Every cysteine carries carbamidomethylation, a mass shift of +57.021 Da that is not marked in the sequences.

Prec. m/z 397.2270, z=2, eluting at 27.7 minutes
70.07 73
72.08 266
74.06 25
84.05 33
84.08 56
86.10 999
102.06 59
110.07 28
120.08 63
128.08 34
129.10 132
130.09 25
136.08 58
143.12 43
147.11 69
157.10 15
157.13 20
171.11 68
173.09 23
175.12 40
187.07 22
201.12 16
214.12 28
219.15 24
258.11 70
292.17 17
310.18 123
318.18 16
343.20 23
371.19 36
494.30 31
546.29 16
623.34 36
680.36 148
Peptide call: LGEAIYK
Probability: 99%
Chemical formula: C37H60N8O11
Matched intensity: 75%
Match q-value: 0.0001
From protein: Chaperone protein DnaK (dnaK, A1B4E9)
Position in protein: 594-600
Protein's organism: Paracoccus denitrificans
Precursor neutral mass: 792.439 Da
Residues the ladder does not order: none
Peak identities: E-H2O immonium = 84.05, K-NH3 immonium = 84.08, L/I immonium = 86.10, E immonium = 102.06, y1-H2O = 129.10, y1-NH3 = 130.09, Y immonium = 136.08, a2 = 143.12, y1 = 147.11, b2 = 171.11, internal GE = 187.07, internal GEA = 258.11, y2-H2O = 292.17, y2 = 310.18, a4 = 343.20, b4 = 371.19, y4 = 494.30, y5 = 623.34, y6 = 680.36

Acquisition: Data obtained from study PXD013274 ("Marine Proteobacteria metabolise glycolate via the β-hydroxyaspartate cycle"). The sample was prepared from Paracoccus denitrificans PD1222. The digesting enzyme was trypsin. Tandem mass spectra were obtained on Q Exactive.